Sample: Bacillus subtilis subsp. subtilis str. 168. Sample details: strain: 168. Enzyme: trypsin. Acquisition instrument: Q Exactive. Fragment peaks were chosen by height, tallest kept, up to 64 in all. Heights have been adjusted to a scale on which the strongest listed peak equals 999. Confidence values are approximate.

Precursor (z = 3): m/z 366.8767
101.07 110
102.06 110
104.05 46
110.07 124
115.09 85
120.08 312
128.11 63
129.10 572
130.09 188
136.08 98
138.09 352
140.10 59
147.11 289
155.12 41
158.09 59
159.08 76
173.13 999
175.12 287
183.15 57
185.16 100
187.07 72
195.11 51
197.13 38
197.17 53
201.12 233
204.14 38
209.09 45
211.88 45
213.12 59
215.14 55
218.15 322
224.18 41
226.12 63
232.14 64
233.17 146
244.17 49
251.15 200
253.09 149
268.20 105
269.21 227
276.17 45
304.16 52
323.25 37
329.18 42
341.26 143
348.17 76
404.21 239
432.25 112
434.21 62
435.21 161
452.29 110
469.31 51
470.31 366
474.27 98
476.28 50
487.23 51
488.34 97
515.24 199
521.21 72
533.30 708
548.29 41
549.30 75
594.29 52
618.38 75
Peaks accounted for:
147.11 y1 +K
218.15 y2 +A
404.21 y4 +GE
341.26 b3 +KLV
129.10 y1-H2O
130.09 y1-NH3
201.12 y2-NH3
329.18 y3-H2O
515.24 y5-NH3
224.18 b2-H2O
323.25 b3-H2O
452.29 b4-H2O
101.07 imm. Q
102.06 imm. E
Peptide candidates:
#1 KLVEPQGEAK (confidence 90%)
Modified residues: none | Precursor mass error: +0.2 ppm | Share of listed intensity explained: 29% | Backbone bonds with an ion: 4 of 9 | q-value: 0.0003 | From protein: Probable oxidoreductase YyaE (yyaE, P37519) | Species: Bacillus subtilis | Residues whose order the peaks leave open: K1-V3, E4-Q6, G7-E8